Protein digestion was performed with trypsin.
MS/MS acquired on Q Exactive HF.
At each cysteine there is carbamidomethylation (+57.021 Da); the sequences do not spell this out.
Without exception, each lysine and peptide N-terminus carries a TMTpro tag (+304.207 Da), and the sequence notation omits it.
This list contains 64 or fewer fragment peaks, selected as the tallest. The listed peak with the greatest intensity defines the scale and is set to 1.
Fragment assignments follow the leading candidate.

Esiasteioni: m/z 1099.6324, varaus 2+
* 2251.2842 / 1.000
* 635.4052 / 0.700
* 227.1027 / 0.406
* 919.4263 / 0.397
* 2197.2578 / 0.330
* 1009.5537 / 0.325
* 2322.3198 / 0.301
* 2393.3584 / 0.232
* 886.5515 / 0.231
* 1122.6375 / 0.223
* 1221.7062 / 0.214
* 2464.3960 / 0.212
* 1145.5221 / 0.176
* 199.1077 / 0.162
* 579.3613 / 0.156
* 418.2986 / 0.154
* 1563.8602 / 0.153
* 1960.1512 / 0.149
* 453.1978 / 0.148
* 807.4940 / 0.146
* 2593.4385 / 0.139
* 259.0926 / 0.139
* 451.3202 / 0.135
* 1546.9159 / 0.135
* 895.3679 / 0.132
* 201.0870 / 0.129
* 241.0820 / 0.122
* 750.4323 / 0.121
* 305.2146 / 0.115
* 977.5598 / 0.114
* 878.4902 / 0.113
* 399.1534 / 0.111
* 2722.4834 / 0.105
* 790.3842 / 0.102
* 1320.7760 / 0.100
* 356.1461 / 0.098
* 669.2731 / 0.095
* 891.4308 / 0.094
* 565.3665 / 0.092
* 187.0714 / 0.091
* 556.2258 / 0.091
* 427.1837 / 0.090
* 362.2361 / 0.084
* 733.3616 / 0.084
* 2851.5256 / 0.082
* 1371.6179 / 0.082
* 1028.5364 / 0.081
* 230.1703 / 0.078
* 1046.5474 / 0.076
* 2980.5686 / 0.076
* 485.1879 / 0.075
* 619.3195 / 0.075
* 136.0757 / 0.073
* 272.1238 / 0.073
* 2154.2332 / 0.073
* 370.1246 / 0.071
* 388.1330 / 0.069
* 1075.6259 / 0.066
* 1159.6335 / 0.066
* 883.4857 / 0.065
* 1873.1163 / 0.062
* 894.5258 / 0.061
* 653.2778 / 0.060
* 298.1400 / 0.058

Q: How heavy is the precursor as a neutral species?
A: 2197.250 Da; that is (m/z − 1.00728) times 2.

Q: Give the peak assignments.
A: 451.3202 is y1 +K | 635.4052 is y3 +PS | 750.4323 is y4 +D | 878.4902 is y5 +Q | 977.5598 is y6 +V | 418.2986 is b1 +L | 565.3665 is b2 +F | 807.4940 is b4 +EI | 894.5258 is b5 +S | 1009.5537 is b6 +D | 1122.6375 is b7 +I | 1221.7062 is b8 +V | 1320.7760 is b9 +V | 1563.8602 is b11 +QD | 305.2146 is whole tag

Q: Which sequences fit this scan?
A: LFEISDIVVQDPSK
Chance of being right: 0.99
Not ruled out: none found

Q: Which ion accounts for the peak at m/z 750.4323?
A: The identity of the m/z 750.4323 peak is y4: the last 4 residues (DPSK), charge 1+.

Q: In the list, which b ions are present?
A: b1, b2, b4, b5, b6, b7, b8, b9 and b11.

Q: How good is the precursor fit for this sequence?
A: Since the calculated m/z is 1099.6318, the error works out to +0.5 ppm.